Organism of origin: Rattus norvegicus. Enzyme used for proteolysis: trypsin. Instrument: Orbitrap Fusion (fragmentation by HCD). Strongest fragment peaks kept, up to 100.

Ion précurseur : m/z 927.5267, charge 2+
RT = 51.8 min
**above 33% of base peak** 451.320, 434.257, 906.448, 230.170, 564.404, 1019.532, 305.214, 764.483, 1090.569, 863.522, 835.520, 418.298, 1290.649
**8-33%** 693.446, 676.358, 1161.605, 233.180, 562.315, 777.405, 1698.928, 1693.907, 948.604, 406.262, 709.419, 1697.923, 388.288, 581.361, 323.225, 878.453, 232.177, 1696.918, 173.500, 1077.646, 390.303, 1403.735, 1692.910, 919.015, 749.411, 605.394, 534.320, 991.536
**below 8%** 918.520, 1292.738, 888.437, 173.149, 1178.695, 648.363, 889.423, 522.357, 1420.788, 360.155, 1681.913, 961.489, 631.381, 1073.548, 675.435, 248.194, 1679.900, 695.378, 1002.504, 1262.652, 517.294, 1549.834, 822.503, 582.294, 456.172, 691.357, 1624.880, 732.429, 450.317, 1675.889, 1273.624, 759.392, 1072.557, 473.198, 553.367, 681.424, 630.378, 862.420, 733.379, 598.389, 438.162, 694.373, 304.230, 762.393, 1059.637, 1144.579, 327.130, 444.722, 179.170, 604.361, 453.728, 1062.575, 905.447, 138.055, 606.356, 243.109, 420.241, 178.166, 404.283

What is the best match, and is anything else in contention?
[TMTpro]-EQNTELAAELK[TMTpro] (near certain, 99%)

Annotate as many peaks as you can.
{"243.109": "int. QN", "305.214": "intact tag", "406.262": "a1", "434.257": "b1", "451.320": "y1", "473.198": "int. QNTE", "534.320": "a2", "562.315": "b2", "564.404": "y2", "648.363": "a3", "675.435": "y3-H2O", "676.358": "b3", "693.446": "y3", "749.411": "a4", "759.392": "b4-H2O", "764.483": "y4", "777.405": "b4", "835.520": "y5", "878.453": "a5", "888.437": "b5-H2O", "889.423": "b5-NH3", "906.448": "b5", "918.520": "precursor-H2O²⁺", "919.015": "precursor-NH3²⁺", "948.604": "y6", "991.536": "a6", "1002.504": "b6-NH3", "1019.532": "b6", "1059.637": "y7-H2O", "1062.575": "a7", "1072.557": "b7-H2O", "1073.548": "b7-NH3", "1077.646": "y7", "1090.569": "b7", "1144.579": "b8-NH3", "1161.605": "b8", "1178.695": "y8", "1262.652": "a9", "1273.624": "b9-NH3", "1290.649": "b9", "1292.738": "y9", "1403.735": "b10", "1420.788": "y10"}

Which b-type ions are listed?
b1, b2, b3, b4, b5, b6, b7, b8, b9 and b10.